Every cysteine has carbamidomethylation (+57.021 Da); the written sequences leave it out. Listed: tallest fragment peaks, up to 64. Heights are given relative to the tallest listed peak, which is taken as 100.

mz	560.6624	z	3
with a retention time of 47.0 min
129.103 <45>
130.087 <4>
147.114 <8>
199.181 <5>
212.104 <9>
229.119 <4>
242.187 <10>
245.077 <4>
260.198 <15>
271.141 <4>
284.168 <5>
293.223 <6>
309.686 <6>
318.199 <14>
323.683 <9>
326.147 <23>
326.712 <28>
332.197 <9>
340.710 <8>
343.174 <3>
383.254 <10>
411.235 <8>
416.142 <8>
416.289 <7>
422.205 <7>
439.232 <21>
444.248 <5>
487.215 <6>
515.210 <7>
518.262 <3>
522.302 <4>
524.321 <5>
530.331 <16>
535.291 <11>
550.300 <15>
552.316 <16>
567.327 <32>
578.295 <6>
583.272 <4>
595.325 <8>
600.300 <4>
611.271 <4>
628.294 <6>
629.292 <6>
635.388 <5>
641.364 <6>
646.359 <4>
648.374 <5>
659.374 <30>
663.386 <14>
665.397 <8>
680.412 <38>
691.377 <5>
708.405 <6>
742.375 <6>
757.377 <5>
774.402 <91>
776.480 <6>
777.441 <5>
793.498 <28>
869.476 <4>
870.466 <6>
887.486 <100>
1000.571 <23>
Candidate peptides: {"LKPNNLLLDENGVLK": "almost certain, 99%"}
Formula: C75H130N20O23
Calculated monoisotopic mass: 1678.9618 Da
Precursor mass error: +2.1 ppm
Intensity explained: 74%
Cleavages seen: 10 of 14
From protein: Cyclin-dependent kinase 7 (CDK7, P50613)
Position in protein: 138-152
Species: Homo sapiens
Neutral mass: 1678.965 Da
Order taken from the database: L1-K2, P3-N5, G12-V13
Peak assignments:
129.103 <45> = y1-H2O
130.087 <4> = y1-NH3
147.114 <8> = y1
199.181 <5> = ?
212.104 <9> = PN internal
229.119 <4> = LD internal
242.187 <10> = b2
245.077 <4> = DE internal
260.198 <15> = y2
271.141 <4> = NGV internal
284.168 <5> = b5^2+
293.223 <6> = ?
309.686 <6> = ?
318.199 <14> = ?
323.683 <9> = ?
326.147 <23> = PNN internal
326.712 <28> = ?
332.197 <9> = b6-NH3^2+
340.710 <8> = b6^2+
343.174 <3> = ?
383.254 <10> = ?
411.235 <8> = ?
416.142 <8> = DENG internal
416.289 <7> = y4
422.205 <7> = ?
439.232 <21> = PNNL internal
444.248 <5> = y8^2+
487.215 <6> = ?
515.210 <7> = ?
518.262 <3> = ?
522.302 <4> = ?
524.321 <5> = ?
530.331 <16> = y5
535.291 <11> = ?
550.300 <15> = b5-NH3
552.316 <16> = PNNLL internal
567.327 <32> = b5
578.295 <6> = ?
583.272 <4> = ?
595.325 <8> = ?
600.300 <4> = ?
611.271 <4> = ?
628.294 <6> = ?
629.292 <6> = ?
635.388 <5> = ?
641.364 <6> = y6-H2O
646.359 <4> = ?
648.374 <5> = ?
659.374 <30> = y6
663.386 <14> = b6-NH3
665.397 <8> = PNNLLL internal
680.412 <38> = b6
691.377 <5> = ?
708.405 <6> = ?
742.375 <6> = ?
757.377 <5> = y7-NH3
774.402 <91> = y7
776.480 <6> = ?
777.441 <5> = ?
793.498 <28> = b7
869.476 <4> = y8-H2O
870.466 <6> = y8-NH3
887.486 <100> = y8
1000.571 <23> = y9

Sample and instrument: The sample under study is from Homo sapiens. Fragmentation method: HCD.